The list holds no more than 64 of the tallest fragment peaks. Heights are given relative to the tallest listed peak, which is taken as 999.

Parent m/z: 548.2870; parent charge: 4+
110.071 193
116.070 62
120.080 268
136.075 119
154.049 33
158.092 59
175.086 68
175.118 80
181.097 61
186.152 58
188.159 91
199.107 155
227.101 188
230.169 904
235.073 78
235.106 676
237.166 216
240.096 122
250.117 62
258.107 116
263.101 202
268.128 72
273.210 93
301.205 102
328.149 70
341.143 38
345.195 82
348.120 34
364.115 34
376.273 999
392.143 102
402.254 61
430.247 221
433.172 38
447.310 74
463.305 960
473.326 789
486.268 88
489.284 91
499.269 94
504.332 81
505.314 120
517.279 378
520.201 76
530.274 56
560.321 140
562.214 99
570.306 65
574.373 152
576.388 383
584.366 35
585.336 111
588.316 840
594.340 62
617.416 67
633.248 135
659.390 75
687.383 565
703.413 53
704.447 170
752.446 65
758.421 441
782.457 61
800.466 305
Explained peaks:
y1 376.273
y2 473.326
y2(2+) 237.166
y3 574.373
y4 703.413
y5 800.466
b1 301.205
b2 430.247
b3 517.279
b4 588.316
b5 687.383
b6 758.421
y5-18 782.457
b3-18 499.269
b4-18 570.306
a1 273.210
a2 402.254
a3 489.284
a4 560.321
a5 659.390
PT-18 internal 181.097
PT internal 199.107
PE internal 227.101
SM[+15.9949] internal 235.073
PET internal 328.149
M[+15.9949]EA internal 348.120
SM[+15.9949]E internal 364.115
PTSM[+15.9949] internal 433.172
PTSM[+15.9949]E internal 562.214
PTSM[+15.9949]EA internal 633.248
cleaved tag 230.169
Call: [+229.1629]-AESAVAPTSM[+15.9949]EAPETPK[+229.1629]
Estimated confidence: 0.99
PTMs: a TMT 6/10/11-plex tag on the N-terminus, oxidation on M10 and a TMT 6/10/11-plex tag on K17; Chemical formula: C88[13C]8H158N20[15N]2O33S; Theoretical neutral mass: 2189.1291 Da; Intensity explained: 61%; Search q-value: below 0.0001; Organism: Rattus norvegicus; Measured neutral mass: 2189.119 Da

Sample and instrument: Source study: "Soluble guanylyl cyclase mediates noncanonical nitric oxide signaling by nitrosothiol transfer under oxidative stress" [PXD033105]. The study covers Mus musculus and Rattus norvegicus. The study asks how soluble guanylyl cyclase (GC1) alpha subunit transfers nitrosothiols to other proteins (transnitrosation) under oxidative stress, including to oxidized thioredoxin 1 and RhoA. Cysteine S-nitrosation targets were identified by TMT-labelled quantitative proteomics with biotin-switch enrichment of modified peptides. Protein cleavage by trypsin. The instrument used was Q Exactive HF.